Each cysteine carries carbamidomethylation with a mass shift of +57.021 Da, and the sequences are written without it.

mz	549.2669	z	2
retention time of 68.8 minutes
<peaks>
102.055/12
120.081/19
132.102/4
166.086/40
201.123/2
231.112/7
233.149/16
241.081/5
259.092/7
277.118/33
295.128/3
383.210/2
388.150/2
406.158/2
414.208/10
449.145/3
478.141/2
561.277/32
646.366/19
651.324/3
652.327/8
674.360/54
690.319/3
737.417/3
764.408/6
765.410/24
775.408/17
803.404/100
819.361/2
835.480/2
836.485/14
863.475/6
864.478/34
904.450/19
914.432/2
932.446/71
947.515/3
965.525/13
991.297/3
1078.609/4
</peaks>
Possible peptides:
* ARADFIEEF - 98%
Mods: none; Theoretical neutral mass: 1096.5189 Da; Precursor mass error: +0.3 ppm; Explained intensity: 73%; From protein: Transcriptional adapter 2-alpha (TADA2A, O75478); Position in protein: 171-179; Protein's organism: Homo sapiens; Order not shown by the fragments: A1-D4
Fragment assignments: 102.06 E immonium, 120.08 F immonium, 166.09 y1, 241.08 int(EE-H2O), 259.09 int(EE), 277.12 y2-H2O, 295.13 y2, 406.16 y3-H2O, 414.21 b4, 561.28 b5, 646.37 a6, 674.36 b6, 775.41 a7, 803.40 b7, 904.45 a8, 914.43 b8-H2O, 932.45 b8

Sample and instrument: The sample material stems from Homo sapiens. Digestion protocol: none (no protease). The measurements were made on Orbitrap Fusion Lumos.